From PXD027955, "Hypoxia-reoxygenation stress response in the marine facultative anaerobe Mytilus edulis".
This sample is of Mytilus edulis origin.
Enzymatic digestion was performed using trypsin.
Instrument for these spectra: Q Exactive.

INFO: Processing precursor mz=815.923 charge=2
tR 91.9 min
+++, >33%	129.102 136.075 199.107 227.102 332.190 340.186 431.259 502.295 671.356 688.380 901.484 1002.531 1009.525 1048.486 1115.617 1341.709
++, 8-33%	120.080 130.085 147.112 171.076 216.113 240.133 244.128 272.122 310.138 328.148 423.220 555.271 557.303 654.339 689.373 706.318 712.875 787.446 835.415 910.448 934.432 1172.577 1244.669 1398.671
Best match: TSTPELTNVWAVGQK
How sure: near certain
Modified residues: none
Elemental formula: C72H115N19O24
Monoisotopic mass: 1629.8362 Da
Share of listed intensity explained: 74%
Bond coverage: 11 of 14
Protein match: COPS8 (MEDL_57254, A0A8S3UR33)
Position in protein: 64-78
Species: Mytilus edulis
Neutral mass: 1629.831 Da
Order not fixed by the main ion series: T1-T3, G13-Q14
Peak annotations:
- int. PE, 227.102
- y9, 1002.531
- y6, 688.380
- y10, 1115.617
- y3, 332.190
- y12, 1341.709
- y5, 502.295
- int. TP, 199.107
- y12^2+, 671.356
- y4, 431.259
- y8, 901.484
- y1-H2O, 129.102
- int. PEL, 340.186
- int. PELTNV, 654.339
- y7, 787.446
- y11, 1244.669
- b2-H2O, 171.076
- y1, 147.112
- int. TPE-H2O, 310.138
- y13-H2O^2+, 712.875
- b3-H2O, 272.122
- int. PELTN, 555.271
- y1-NH3, 130.085
- int. TPE, 328.148